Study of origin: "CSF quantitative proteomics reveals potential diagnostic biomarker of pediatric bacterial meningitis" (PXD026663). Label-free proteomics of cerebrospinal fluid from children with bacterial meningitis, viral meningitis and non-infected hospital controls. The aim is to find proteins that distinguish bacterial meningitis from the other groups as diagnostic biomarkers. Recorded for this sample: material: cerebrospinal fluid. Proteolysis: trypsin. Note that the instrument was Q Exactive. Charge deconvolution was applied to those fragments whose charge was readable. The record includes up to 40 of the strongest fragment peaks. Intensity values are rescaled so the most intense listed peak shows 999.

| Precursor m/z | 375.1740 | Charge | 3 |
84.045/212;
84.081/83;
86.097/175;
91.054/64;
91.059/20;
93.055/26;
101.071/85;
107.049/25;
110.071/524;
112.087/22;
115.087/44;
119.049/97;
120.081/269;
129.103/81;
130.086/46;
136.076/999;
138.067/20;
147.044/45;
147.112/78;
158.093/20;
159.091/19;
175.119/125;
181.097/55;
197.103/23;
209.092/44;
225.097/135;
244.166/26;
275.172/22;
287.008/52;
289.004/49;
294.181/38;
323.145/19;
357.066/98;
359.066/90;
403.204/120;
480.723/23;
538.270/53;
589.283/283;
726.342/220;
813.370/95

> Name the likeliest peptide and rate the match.
YFSHWNNR
Probability: 0.99
Could also be: nothing close

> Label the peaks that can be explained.
y1 175.12
y3 403.20
y4 589.28
y5 726.34
y6 813.37
y7²⁺ 480.72
y1-NH3 158.09
internal-SH-CO 197.10
internal-SH 225.10
Imm-H 110.07
Imm-R-NH3 112.09
Imm-F 120.08
Imm-Y 136.08
Imm-W 159.09

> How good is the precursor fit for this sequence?
The mass error is +0.6 ppm, as the calculated m/z is 375.1738.

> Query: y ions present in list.
y1, y3, y4, y5, y6 and y7.

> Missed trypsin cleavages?
Count: 0.

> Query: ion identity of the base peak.
Peak m/z 136.076 -> Imm-Y: the immonium ion of tyrosine.